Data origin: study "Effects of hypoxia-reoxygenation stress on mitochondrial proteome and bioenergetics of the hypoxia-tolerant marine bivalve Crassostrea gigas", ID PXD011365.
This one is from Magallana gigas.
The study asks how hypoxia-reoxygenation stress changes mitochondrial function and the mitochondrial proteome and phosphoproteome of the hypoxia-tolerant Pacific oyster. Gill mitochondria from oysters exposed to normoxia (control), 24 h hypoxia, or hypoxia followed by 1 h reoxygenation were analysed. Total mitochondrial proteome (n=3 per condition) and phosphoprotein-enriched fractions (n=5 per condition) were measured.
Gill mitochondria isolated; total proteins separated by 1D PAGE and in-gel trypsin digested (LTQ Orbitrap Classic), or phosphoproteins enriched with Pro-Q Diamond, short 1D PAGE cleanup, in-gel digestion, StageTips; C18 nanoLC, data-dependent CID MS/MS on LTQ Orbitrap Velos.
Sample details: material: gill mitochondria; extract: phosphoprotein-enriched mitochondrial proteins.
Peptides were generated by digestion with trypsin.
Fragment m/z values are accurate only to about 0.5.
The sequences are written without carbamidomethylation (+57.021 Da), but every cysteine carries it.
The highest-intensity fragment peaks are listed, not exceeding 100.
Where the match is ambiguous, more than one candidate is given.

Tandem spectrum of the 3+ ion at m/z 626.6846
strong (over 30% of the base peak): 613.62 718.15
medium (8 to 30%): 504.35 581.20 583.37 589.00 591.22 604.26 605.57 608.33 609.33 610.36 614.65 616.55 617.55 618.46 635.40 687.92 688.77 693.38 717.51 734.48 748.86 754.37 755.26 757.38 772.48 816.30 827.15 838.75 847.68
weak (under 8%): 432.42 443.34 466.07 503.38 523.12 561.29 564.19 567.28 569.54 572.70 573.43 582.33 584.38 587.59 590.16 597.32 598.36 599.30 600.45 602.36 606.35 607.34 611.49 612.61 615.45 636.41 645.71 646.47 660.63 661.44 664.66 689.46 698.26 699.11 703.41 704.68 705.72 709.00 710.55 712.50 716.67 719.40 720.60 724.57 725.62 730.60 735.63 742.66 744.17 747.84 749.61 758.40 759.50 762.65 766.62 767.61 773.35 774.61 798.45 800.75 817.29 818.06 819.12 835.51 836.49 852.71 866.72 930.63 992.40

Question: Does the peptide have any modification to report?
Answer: No, nothing to report.

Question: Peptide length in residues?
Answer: The peptide has 17 residues.

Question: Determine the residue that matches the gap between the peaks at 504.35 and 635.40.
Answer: Observed difference: 131.05. Matching residue: methionine (M). Residue mass: 131.04.

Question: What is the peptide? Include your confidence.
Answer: AIADIVSLFITVMDTLR
Match confidence: 0.99

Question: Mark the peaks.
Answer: b12-H2O++ 613.62 | y5+ 635.40 | y4+ 504.35 | y13++ 754.37 | y15++ 847.68 | b6+ 583.37 | y6+ 734.48 | b13++ 687.92 | y5+ iso1 636.41 | y7+ 835.51 | b6+ iso1 584.38 | y7+ iso1 836.49 | y6+ iso1 735.63

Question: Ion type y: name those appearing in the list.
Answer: y4, y5, y6, y7, y13 and y15.

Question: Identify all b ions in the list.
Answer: b6 and b13.

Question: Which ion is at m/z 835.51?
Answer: For m/z 835.51, the assignment is y7+: the last 7 residues (TVMDTLR), charge 1+.